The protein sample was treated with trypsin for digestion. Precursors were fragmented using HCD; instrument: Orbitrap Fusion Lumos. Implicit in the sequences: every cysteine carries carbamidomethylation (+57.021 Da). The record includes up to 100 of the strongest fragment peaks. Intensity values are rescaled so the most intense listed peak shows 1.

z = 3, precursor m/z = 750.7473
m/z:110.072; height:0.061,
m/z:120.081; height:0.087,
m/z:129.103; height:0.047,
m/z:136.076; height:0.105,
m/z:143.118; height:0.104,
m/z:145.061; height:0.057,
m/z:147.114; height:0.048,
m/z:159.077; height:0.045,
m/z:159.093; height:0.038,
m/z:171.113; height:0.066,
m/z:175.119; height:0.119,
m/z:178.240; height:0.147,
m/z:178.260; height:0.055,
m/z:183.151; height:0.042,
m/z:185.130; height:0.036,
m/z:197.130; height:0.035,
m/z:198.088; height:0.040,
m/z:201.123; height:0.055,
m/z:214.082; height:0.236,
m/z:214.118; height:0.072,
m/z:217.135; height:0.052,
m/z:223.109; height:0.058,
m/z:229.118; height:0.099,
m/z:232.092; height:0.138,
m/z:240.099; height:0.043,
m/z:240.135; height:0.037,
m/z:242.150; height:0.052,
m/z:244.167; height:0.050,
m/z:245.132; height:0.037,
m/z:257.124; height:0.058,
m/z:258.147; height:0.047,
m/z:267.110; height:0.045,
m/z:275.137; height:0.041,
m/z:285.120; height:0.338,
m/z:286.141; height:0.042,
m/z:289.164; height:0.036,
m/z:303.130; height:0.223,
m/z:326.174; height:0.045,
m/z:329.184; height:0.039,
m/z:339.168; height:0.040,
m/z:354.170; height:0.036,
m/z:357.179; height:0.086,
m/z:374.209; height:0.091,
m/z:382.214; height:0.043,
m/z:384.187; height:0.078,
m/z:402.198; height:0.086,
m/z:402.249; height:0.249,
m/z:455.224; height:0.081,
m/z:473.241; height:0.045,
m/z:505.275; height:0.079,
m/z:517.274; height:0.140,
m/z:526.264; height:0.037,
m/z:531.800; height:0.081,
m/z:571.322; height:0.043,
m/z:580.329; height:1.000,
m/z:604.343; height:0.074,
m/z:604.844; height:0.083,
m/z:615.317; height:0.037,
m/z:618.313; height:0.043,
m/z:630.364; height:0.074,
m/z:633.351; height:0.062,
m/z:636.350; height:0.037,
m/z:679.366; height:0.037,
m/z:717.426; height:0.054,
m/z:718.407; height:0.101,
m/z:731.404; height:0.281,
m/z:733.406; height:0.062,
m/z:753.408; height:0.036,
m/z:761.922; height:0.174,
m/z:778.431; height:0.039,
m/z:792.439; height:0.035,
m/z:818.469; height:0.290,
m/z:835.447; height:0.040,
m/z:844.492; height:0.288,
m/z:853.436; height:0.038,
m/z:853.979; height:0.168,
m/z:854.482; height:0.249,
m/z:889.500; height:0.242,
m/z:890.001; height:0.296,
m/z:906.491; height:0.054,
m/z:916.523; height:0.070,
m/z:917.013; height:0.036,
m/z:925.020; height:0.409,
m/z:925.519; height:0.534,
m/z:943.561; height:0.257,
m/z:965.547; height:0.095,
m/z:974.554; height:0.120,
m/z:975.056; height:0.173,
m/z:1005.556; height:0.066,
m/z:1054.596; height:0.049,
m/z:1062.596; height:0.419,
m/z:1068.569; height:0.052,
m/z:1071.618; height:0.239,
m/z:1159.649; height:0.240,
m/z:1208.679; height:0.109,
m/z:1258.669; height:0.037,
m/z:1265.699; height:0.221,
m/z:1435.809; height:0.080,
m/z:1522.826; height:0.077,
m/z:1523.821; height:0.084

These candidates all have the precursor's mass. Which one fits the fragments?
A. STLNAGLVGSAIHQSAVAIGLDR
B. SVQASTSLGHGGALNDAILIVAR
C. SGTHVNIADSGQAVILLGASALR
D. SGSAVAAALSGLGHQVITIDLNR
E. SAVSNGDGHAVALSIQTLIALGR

Result: D, SGSAVAAALSGLGHQVITIDLNR.

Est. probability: 99%
Labelled peaks: imm(H) 110.072 | int AV-CO 143.118 | b2+ 145.061 | int SA 159.077 | int AV 171.113 | y1+ 175.119 | int AL 185.130 | int LS 201.123 | b3-H2O+ 214.082 | int AAA 214.118 | b3+ 232.092 | int SAV-H2O 240.135 | int AVA 242.150 | int SAV 258.147 | a4+ 275.137 | b4-H2O+ 285.120 | y2+ 289.164 | b4+ 303.130 | int SAVA 329.184 | b5-H2O+ 384.187 | b5+ 402.198 | y3+ 402.249 | b6-H2O+ 455.224 | b6+ 473.241 | y4+ 517.274 | b7-H2O+ 526.264 | y10++ 604.844 | b8+ 615.317 | y5+ 630.364 | y11++ 633.351 | y13++ 718.407 | y6+ 731.404 | y14-NH3++ 753.408 | y14++ 761.922 | y15++ 818.469 | y7+ 844.492 | y16++ 853.979 | y16++ 13C 854.482 | y17++ 889.500 | y17++ 13C 890.001 | y18++ 925.020 | y18++ 13C 925.519 | y8+ 943.561 | y19-H2O++ 965.547 | y19++ 974.554 | y19++ 13C 975.056 | y9-NH3+ 1054.596 | y9+ 1071.618 | y10+ 1208.679 | y11+ 1265.699 | y13+ 1435.809 | y14+ 1522.826 | y14+ 13C 1523.821
Likely co-fragmented peptide: LDLPPFTLVGATTR (2+), giving b2+ 229.118 | y5+ 505.275 | y6+ 604.343 | y7+ 717.426 | y10+ 1062.596 | y11+ 1159.649